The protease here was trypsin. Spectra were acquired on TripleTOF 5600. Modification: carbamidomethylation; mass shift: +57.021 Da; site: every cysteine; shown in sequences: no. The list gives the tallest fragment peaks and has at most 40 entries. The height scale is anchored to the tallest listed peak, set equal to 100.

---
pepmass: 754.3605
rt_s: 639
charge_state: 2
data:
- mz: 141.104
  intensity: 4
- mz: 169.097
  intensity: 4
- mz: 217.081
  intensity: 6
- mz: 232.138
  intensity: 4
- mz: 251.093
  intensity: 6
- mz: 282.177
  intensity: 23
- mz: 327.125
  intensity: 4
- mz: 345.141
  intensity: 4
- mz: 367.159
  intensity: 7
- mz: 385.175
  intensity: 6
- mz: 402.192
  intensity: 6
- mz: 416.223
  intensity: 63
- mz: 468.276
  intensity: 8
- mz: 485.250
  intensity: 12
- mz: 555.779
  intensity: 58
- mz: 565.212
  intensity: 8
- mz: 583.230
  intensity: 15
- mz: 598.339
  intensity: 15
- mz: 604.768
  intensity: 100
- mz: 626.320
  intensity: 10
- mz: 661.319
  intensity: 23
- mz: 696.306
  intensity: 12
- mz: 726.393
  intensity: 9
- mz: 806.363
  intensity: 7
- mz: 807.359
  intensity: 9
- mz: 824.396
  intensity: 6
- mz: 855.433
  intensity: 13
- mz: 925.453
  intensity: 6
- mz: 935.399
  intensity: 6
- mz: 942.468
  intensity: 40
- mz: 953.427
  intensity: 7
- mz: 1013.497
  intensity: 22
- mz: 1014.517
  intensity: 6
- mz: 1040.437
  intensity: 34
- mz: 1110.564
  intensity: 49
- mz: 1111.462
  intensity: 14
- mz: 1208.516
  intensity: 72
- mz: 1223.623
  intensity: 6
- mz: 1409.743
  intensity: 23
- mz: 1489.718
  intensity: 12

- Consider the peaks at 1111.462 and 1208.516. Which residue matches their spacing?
  The observed gap, 97.054, agrees with the residue mass of proline (P), 97.053.

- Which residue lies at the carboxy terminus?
  R, arginine.

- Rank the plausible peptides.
  - VSLPASEQLS[+79.9663]PSGR | very strong, 98%

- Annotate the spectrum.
  169.097 (b2-H2O), 217.081 (int(SE)), 232.138 (y2), 282.177 (b3-H2O), 345.141 (int(SEQ)), 416.223 (y4), 468.276 (b5), 485.250 (y5-H3PO4), 555.779 (y11-H3PO4^2+), 565.212 (y5-H2O), 583.230 (y5), 598.339 (y6-H3PO4), 604.768 (y11^2+), 661.319 (y12^2+), 696.306 (y6), 726.393 (y7-H3PO4), 806.363 (y7-H2O), 855.433 (y8-H3PO4), 935.399 (y8-H2O), 942.468 (y9-H3PO4), 953.427 (y8), 1013.497 (y10-H3PO4), 1040.437 (y9), 1110.564 (y11-H3PO4), 1111.462 (y10), 1208.516 (y11), 1223.623 (y12-H3PO4)

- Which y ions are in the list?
  y2, y4, y5, y6, y8, y9, y10, y11 and y12.

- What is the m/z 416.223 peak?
  m/z: 416.223 | Ion: y4 | Description: the last 4 residues (PSGR), charge 1+

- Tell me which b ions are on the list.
  b5.

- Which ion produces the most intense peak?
  The peak at m/z 604.768 comes from y11^2+, that is, the last 11 residues (PASEQLSPSGR), charge 2+.